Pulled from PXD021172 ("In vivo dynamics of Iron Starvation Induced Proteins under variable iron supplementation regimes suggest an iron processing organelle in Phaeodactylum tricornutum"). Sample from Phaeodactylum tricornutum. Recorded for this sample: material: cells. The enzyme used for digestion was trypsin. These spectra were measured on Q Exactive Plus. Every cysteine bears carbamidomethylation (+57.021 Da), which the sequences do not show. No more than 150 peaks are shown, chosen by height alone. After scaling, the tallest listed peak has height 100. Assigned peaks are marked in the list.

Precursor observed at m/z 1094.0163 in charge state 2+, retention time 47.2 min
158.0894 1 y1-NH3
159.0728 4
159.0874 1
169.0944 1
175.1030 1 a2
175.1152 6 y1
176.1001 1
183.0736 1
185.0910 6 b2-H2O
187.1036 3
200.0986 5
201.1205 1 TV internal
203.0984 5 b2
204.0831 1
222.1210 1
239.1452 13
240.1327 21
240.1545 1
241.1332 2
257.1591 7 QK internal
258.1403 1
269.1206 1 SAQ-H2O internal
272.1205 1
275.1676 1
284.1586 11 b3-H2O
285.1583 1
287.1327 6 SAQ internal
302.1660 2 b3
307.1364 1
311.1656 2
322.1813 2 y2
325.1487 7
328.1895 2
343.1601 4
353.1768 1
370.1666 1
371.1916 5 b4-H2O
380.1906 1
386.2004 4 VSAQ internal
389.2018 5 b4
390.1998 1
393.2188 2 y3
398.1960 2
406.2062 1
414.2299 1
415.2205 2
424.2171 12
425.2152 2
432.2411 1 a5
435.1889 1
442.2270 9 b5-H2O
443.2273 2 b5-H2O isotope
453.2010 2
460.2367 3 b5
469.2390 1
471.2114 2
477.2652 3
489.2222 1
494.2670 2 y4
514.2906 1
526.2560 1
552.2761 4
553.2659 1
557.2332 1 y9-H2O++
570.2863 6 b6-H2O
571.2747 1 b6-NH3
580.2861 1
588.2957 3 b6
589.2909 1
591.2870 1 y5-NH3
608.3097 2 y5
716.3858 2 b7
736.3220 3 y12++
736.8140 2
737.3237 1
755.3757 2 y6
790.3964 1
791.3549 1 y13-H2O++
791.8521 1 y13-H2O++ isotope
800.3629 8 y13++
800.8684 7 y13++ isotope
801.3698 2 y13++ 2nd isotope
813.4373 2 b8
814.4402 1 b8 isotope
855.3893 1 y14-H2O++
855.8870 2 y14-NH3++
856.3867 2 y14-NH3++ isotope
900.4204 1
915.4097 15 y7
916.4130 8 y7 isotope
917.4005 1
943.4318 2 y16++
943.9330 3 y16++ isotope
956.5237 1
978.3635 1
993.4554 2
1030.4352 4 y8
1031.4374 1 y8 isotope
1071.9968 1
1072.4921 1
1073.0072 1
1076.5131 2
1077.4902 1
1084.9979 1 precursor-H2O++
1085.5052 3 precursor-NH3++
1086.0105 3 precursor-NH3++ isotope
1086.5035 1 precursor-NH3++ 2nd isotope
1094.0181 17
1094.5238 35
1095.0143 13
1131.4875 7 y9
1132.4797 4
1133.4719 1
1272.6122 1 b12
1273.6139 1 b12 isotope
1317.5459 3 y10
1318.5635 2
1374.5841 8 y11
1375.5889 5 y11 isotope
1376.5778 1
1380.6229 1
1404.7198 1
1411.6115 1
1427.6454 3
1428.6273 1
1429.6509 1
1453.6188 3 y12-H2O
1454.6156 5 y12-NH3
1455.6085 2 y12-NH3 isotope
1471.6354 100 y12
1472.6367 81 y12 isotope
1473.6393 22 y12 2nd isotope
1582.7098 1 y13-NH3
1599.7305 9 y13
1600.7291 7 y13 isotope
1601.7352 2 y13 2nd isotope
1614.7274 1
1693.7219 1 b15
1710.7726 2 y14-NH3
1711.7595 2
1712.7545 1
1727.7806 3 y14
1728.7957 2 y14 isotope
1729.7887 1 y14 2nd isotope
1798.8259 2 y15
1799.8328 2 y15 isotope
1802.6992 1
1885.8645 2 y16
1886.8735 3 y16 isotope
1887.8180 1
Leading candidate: TTVSAQKPGWTDCFNTAFR, confident, 99%
Mods: only the fixed ones | Intensity explained: 68% | Backbone bonds with an ion: 17 of 18 | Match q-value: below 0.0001 | Protein: H(+)-exporting diphosphatase (PHATR_21183, B5Y460) | Taxon: Phaeodactylum tricornutum | Measured neutral mass: 2186.018 Da